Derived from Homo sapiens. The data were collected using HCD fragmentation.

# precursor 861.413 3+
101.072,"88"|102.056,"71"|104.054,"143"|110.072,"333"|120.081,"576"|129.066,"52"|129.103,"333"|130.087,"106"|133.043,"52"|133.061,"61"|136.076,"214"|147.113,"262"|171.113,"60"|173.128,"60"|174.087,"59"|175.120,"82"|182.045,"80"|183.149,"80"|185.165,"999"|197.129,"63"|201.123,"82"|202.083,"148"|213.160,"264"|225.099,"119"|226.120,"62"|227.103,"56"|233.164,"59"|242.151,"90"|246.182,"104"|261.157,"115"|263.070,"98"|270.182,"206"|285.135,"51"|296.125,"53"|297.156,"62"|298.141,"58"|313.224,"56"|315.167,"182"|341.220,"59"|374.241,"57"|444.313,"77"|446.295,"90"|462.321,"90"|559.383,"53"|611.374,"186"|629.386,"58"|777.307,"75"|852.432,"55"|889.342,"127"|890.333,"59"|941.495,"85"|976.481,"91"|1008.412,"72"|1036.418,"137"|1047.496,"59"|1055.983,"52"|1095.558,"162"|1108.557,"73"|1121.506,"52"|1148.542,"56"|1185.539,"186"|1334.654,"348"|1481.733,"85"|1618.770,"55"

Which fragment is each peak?
147.113 -> y1 +K, 246.182 -> y2 +V, 446.295 -> y4 +SL, 559.383 -> y5 +L, 1108.557 -> y10, 1334.654 -> y12 +PE, 1481.733 -> y13 +F, 1618.770 -> y14 +H, 1055.983 -> y18++, 1121.506 -> y19++ +M, 1185.539 -> y21++ +GA, 213.160 -> b2 +VI, 270.182 -> b3 +G, 341.220 -> b4 +A, 129.103 -> y1-H2O, 130.087 -> y1-NH3, 185.165 -> a2, 313.224 -> a4, 129.066 -> internal GA, 171.113 -> internal IG, 173.128 -> internal LS-CO, 201.123 -> internal LS, 227.103 -> internal PE, 242.151 -> internal IGA, 285.135 -> internal HF, 101.072 -> imm(Q), 102.056 -> imm(E), 104.054 -> imm(M), 110.072 -> imm(H), 120.081 -> imm(F), 133.043 -> imm(C(cam))

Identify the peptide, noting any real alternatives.
  VIGAMC(+57.02)FGQHFPESSDEMLSLVK | secure, 99%